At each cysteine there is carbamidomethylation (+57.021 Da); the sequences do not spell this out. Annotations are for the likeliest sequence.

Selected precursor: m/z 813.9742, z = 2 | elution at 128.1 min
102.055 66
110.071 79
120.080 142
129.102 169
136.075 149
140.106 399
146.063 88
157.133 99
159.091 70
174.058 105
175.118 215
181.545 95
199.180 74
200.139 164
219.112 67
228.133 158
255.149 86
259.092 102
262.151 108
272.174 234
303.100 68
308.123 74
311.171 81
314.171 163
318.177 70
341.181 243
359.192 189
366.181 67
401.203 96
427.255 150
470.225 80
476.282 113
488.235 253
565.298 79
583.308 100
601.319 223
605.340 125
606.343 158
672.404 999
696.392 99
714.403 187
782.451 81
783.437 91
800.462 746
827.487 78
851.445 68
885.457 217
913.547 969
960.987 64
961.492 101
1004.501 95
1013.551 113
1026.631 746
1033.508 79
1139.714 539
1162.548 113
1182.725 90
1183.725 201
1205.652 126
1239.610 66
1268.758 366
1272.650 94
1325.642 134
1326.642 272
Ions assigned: 175.118 [y1]; 262.151 [y2]; 476.282 [y4]; 672.404 [y6]; 800.462 [y7]; 913.547 [y8]; 1026.631 [y9]; 1139.714 [y10]; 1268.758 [y11]; 359.192 [b3]; 488.235 [b4]; 601.319 [b5]; 714.403 [b6]; 827.487 [b7]; 782.451 [y7-H2O]; 783.437 [y7-NH3]; 341.181 [b3-H2O]; 470.225 [b4-H2O]; 583.308 [b5-H2O]; 696.392 [b6-H2O]; 314.171 [internal K(prop)E]; 401.203 [internal SK(prop)E]; 427.255 [internal K(prop)EL]; 102.055 [E immonium]
Possible identities:
1) SSK(prop)ELLLQPVTISR, probability 90%
Theoretical neutral mass: 1625.9352 Da; Precursor mass error: -0.8 ppm; Share of listed intensity explained: 59%; Backbone bonds with an ion: 9 of 13; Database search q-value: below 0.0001; Protein: Actin-related protein 2/3 complex subunit 4 (ARPC4, P59998); Location: 42-55; Residues the ladder does not order: S1-K3, P9-V10, T11-I12

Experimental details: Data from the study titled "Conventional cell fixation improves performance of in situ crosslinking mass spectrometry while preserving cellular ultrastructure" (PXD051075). Species in the dataset: Escherichia coli and Homo sapiens. Sample details: strain: A549; material: cells; treatment: 4% formaldehyde fixation; dose: 1 mM labeling reagent; time: 30 min labeling; medium: Ham's F-12K with 10% FBS. The digest was prepared with trypsin. Run on Orbitrap Eclipse, fragmented with HCD.